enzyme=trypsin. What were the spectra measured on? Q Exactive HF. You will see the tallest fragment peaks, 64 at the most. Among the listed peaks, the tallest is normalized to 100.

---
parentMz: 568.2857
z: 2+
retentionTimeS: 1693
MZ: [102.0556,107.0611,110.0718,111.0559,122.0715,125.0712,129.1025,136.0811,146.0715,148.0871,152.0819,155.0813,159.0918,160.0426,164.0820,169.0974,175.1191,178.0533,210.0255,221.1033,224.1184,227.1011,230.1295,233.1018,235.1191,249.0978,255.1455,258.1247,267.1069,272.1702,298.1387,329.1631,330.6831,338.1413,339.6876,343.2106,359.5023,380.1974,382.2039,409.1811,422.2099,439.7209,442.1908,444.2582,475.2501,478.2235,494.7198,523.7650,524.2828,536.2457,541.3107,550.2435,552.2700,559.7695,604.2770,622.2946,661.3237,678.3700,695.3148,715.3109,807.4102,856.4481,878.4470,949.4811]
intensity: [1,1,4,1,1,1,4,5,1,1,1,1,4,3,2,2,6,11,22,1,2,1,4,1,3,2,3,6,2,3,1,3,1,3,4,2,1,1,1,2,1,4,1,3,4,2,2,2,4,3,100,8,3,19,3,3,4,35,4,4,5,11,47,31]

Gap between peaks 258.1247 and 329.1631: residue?
The spacing of 71.0384 matches alanine (A), whose residue mass is 71.0371.

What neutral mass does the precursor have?
The expression (m/z − 1.00728) × 2 evaluates to 1134.557 Da.

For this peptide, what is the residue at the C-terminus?
Arginine [R].

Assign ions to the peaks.
175.1191: y1 +R, 272.1702: y2 +P, 343.2106: y3 +A, 444.2582: y4 +T, 541.3107: y5 +P, 678.3700: y6 +H, 339.6876: y6^2+, 807.4102: y7 +E, 878.4470: y8 +A, 439.7209: y8^2+, 949.4811: y9 +A, 475.2501: y9^2+, 258.1247: b2 +WA, 329.1631: b3 +A, 298.1387: b5^2+ +EH, 255.1455: y2-NH3, 524.2828: y5-NH3, 330.6831: y6-H2O^2+, 230.1295: a2, 559.7695: parent-NH3^2+, 169.0974: internal AP, 235.1191: internal HP, 409.1811: internal AAEH, 102.0556: E immonium, 110.0718: H immonium, 159.0918: W immonium

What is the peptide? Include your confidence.
WAAEHPTAPR, 99%